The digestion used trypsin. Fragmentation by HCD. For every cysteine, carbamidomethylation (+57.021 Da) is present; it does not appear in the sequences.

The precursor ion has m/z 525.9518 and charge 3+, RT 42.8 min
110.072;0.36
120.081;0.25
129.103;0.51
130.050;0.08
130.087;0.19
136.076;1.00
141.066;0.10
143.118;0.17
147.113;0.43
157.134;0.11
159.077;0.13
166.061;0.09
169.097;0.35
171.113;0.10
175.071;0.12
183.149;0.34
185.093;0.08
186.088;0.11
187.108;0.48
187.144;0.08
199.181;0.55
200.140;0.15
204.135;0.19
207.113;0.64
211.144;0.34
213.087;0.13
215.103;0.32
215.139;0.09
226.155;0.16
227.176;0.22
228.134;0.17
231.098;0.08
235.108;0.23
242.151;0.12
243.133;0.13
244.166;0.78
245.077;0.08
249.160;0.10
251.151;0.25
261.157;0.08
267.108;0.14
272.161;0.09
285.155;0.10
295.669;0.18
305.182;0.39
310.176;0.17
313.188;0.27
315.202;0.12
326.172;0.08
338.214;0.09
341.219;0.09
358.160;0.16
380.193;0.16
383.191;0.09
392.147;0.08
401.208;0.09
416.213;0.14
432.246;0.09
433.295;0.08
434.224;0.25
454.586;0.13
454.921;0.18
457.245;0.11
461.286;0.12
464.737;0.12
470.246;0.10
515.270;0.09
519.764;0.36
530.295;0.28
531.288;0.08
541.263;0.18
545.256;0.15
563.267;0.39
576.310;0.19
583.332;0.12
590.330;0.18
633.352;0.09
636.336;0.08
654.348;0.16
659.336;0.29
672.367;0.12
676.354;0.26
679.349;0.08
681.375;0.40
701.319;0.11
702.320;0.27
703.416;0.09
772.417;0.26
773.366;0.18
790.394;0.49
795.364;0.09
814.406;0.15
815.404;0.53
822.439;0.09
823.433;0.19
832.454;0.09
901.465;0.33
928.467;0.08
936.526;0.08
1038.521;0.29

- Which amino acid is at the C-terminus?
  That is lysine (K).

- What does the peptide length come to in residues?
  15 residues in total.

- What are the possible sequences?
  VDPIIHELEGGTAPK 99%

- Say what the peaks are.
  244.166 is y2, 129.103 is y1-H2O, 187.108 is a2, 147.113 is y1, 681.375 is y13(2+), 110.072 is immonium H, 519.764 is y10(2+), 901.465 is y9, 215.103 is b2, 659.336 is y7, 1038.521 is y10, 530.295 is y6, 772.417 is y8, 130.087 is y1-NH3, 576.310 is y11(2+), 590.330 is PIIHE internal, 454.921 is y13(3+) isotope, 228.134 is y5-H2O(2+), 226.155 is y2-H2O, 380.193 is IHE internal, 454.586 is y13(3+), 461.286 is PIIH internal, 315.202 is y3, 672.367 is y13-H2O(2+), 703.416 is PIIHEL internal, 326.172 is DPI internal